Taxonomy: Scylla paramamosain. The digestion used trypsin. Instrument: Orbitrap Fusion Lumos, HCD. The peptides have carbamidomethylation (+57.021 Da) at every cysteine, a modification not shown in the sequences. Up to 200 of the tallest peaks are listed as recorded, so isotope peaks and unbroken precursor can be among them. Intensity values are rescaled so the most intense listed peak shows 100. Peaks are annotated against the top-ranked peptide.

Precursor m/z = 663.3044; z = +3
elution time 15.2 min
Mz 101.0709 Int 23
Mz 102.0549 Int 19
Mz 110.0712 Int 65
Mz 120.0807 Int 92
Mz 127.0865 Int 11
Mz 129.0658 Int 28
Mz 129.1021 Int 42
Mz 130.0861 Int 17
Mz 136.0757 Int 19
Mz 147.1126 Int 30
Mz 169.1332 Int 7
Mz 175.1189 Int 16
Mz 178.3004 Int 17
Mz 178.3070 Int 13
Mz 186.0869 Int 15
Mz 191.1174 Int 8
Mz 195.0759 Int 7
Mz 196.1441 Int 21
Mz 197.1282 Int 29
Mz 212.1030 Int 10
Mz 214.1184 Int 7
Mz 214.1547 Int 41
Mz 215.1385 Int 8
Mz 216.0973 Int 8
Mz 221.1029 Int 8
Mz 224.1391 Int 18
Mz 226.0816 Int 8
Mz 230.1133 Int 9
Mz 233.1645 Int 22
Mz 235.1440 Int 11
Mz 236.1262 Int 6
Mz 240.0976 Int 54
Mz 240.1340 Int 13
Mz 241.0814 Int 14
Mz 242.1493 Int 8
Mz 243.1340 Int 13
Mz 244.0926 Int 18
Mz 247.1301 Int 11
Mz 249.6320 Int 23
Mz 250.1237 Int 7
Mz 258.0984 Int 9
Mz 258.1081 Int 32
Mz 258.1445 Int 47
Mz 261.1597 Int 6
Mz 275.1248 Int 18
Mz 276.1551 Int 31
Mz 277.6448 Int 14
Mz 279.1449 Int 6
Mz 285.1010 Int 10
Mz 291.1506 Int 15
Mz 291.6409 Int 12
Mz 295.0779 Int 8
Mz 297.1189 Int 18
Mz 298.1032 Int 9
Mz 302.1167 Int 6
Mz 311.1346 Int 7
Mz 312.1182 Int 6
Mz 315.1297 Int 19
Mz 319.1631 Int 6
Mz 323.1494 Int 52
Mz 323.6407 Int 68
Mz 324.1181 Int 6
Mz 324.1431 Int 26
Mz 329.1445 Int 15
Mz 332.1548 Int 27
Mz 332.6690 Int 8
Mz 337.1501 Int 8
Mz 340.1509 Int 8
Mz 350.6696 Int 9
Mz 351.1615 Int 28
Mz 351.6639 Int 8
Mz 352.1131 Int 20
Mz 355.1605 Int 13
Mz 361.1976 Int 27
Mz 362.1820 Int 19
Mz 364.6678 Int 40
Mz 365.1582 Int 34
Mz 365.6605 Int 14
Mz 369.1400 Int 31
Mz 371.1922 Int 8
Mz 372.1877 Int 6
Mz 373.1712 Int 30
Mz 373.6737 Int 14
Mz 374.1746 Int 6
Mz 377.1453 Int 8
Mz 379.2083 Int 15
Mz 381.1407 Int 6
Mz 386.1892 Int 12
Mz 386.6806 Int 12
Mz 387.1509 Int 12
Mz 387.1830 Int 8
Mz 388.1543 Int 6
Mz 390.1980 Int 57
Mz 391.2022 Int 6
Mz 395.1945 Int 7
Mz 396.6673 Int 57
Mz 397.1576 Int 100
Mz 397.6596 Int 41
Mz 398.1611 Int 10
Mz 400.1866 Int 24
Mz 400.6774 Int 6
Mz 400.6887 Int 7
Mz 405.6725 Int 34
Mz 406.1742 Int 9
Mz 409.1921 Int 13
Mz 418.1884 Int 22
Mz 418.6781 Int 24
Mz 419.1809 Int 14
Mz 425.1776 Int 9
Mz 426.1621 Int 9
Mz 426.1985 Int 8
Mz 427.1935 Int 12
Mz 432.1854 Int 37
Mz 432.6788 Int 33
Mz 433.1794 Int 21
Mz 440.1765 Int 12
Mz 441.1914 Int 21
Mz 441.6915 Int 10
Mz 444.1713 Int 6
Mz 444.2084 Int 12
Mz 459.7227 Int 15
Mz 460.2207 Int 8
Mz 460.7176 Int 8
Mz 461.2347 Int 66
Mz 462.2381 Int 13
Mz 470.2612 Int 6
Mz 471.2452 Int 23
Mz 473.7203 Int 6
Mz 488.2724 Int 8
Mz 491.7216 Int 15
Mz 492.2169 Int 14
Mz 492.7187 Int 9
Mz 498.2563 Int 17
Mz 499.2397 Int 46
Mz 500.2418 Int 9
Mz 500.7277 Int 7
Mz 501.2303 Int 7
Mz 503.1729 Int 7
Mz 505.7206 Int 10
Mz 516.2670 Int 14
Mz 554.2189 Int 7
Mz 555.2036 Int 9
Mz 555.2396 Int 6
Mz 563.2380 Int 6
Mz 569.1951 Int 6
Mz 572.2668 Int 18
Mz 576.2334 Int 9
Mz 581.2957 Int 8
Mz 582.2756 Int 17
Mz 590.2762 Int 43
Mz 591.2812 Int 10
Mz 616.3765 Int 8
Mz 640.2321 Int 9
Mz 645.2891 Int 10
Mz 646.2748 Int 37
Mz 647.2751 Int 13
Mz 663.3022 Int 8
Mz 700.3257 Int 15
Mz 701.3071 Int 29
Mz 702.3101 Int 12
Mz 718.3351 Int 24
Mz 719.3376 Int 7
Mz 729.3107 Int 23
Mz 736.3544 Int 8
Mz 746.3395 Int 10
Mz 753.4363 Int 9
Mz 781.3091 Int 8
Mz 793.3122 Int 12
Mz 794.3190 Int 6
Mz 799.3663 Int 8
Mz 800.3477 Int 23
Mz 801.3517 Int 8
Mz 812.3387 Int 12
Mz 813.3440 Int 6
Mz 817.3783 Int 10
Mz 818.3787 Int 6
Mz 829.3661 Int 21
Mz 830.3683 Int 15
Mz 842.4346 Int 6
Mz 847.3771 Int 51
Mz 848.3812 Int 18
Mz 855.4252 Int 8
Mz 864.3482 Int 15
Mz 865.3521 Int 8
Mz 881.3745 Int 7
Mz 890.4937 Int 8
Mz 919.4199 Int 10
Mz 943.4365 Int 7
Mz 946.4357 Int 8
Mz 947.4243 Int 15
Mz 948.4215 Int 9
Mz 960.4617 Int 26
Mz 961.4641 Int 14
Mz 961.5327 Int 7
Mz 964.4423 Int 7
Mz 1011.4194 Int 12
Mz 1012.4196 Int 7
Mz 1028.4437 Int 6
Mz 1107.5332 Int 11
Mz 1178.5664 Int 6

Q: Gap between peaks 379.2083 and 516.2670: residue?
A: It works out to 137.0587, which fits histidine (H) (residue mass 137.0589).

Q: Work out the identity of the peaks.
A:
397.16 → b_6-NH3(2+)
120.08 → imm(F)
323.64 → b_5-NH3(2+)
461.23 → y_4
110.07 → imm(H)
396.67 → b_6-H2O(2+)
390.20 → y_3
240.10 → int EQ-H2O
323.15 → b_5-H2O(2+)
847.38 → y_7
258.14 → y_2-H2O
499.24 → b_4-NH3
590.28 → y_5
129.10 → y_1-H2O
214.15 → a_2
397.66 → b_6-NH3(2+) iso1
432.19 → b_7-H2O(2+)
646.27 → b_5-NH3
405.67 → b_6(2+)
432.68 → b_7-NH3(2+)
258.11 → int EQ
276.16 → y_2
369.14 → int EQE-H2O
373.17 → y_3-NH3
147.11 → y_1
701.31 → y_6-NH3
351.16 → y_6-NH3(2+)
332.15 → b_5(2+)
361.20 → b_3-H2O
960.46 → y_8
324.14 → b_5-NH3(2+) iso1
718.34 → y_6
249.63 → b_4-H2O(2+)
101.07 → a_1
233.16 → int FI-CO
829.37 → y_7-H2O
433.18 → b_7-NH3(2+) iso1
441.19 → b_7(2+)
102.05 → imm(E)
315.13 → int EAN
362.18 → b_3-NH3
848.38 → y_7 iso1
297.12 → int EAN-H2O
244.09 → int NE
572.27 → y_5-H2O
224.14 → b_2-H2O
275.12 → int HH
130.09 → y_1-NH3
498.26 → b_4-H2O
379.21 → b_3
700.33 → y_6-H2O
864.35 → b_7-NH3
186.09 → int AN
329.14 → int QEA
830.37 → y_7-H2O iso1
961.46 → y_8 iso1
516.27 → b_4
647.28 → b_5-NH3 iso1
462.24 → y_4 iso1
243.13 → int IE
444.21 → y_4-NH3
702.31 → y_6-NH3 iso1
793.31 → b_6-NH3
387.15 → int EQE
1011.42 → b_8-NH3
1107.53 → y_9
247.13 → int HH-CO
441.69 → b_7(2+) iso1
285.10 → int HM(+15.99)
645.29 → b_5-H2O
505.72 → b_8-H2O(2+)
746.34 → b_6-CH4SO
591.28 → y_5 iso1
817.38 → b_7-CH4SO
398.16 → b_6-NH3(2+) iso2
406.17 → b_6(2+) iso1
350.67 → y_6-H2O(2+)
500.24 → b_4-NH3 iso1
230.11 → int EQ-CO
371.19 → int IEQ
215.14 → int IE-CO
216.10 → int NE-CO
663.30 → precursor(3+)
488.27 → a_4
242.15 → b_2
351.66 → y_6-NH3(2+) iso1
865.35 → b_7-NH3 iso1
295.08 → int M(+15.99)M(+15.99)
226.08 → int NE-H2O
503.17 → int HM(+15.99)M(+15.99)A
964.44 → b_8-CH4SO
881.37 → b_7
311.13 → int QEA-H2O
719.34 → y_6 iso1
1012.42 → b_8-NH3 iso1
250.12 → b_4-NH3(2+)
943.44 → y_8-NH3
261.16 → int FI
388.15 → int EQE iso1
372.19 → y_3-H2O
374.17 → y_3-NH3 iso1
391.20 → y_3 iso1
1178.57 → y_10
444.17 → int EANE
794.32 → b_6-NH3 iso1
1028.44 → b_8
818.38 → b_7-CH4SO iso1
569.20 → int HHM(+15.99)M(+15.99)

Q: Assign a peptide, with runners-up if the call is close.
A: QIHHM(+15.99)M(+15.99)AFIEQEANEK (confident, 99%)

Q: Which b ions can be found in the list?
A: b2, b3, b4, b5, b6, b7 and b8.

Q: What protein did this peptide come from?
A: Uncharacterized protein (O3P69_015884, A0AAW0T7W8), residues 11 to 26.

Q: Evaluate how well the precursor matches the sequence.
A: Expected m/z 663.3049; deviation -0.7 ppm.